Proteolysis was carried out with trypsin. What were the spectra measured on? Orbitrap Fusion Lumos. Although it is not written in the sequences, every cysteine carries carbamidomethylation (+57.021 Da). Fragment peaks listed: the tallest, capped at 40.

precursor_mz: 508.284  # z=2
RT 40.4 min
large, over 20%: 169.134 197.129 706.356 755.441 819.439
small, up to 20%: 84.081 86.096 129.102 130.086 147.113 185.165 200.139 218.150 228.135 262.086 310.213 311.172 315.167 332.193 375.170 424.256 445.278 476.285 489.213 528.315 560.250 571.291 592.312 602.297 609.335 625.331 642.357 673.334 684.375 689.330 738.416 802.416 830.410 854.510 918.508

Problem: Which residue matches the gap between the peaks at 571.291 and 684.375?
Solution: The step is 113.084; leucine or isoleucine (L/I) has residue mass 113.084 and matches it.

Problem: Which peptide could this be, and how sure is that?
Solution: PVLNM[Oxidation]LNAK
Probability correct: 99%

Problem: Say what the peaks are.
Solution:
ion	m/z
imm K-NH3	84.08
imm L/I	86.10
y1-H2O	129.10
y1-NH3	130.09
y1	147.11
a2	169.13
b2	197.13
y2-H2O	200.14
y2	218.15
int LN	228.14
int NM[Oxidation]	262.09
b3	310.21
y3-NH3	315.17
y3	332.19
int LNM[Oxidation]	375.17
b4	424.26
y4	445.28
precursor-CH4SO++	476.29
int NM[Oxidation]LN	489.21
y5-CH4SO	528.32
b5	571.29
y5	592.31
y6-CH4SO	642.36
b6	684.38
y6-NH3	689.33
y6	706.36
y7-CH4SO	755.44
y7-NH3	802.42
y7	819.44
y8-CH4SO	854.51
y8	918.51

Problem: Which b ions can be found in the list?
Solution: b2, b3, b4, b5 and b6.